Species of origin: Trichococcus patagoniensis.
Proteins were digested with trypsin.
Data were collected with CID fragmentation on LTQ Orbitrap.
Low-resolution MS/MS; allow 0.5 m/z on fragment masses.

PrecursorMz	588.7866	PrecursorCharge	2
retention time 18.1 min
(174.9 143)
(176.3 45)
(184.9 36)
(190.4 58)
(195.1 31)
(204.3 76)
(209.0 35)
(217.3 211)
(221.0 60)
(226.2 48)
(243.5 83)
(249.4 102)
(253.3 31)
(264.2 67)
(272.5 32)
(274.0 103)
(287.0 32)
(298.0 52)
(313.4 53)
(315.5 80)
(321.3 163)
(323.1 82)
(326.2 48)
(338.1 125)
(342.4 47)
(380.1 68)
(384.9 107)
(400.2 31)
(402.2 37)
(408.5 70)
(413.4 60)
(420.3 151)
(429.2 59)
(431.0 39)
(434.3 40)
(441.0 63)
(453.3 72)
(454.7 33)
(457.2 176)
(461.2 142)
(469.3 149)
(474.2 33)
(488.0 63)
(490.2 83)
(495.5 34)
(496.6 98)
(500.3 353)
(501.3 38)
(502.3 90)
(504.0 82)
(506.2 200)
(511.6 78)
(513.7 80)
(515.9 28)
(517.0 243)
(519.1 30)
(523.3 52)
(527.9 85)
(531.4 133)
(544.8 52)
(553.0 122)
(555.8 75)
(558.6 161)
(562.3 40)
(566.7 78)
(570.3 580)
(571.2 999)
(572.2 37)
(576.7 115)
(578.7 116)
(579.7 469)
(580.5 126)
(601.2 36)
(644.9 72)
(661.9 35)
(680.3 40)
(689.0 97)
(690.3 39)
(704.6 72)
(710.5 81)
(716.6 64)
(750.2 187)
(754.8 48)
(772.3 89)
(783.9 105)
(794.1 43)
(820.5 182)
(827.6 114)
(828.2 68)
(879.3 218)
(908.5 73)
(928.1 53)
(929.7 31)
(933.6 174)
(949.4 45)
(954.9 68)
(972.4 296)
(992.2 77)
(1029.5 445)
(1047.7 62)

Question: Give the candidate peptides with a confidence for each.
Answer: ALLEDEEKTE
Chance of being right: 95%

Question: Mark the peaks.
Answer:
| m/z | ion |
|---|---|
| 506.2 | y4 |
| 750.2 | y6 |
| 879.3 | y7 |
| 496.6 | y8^2 |
| 1029.5 | b9 |
| 579.7 | precursor-H2O^2 |

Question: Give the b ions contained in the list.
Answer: b9.

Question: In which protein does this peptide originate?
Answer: Nucleic acid-binding protein (C8U37_101108, A0A2T5IR17), residues 195 to 204.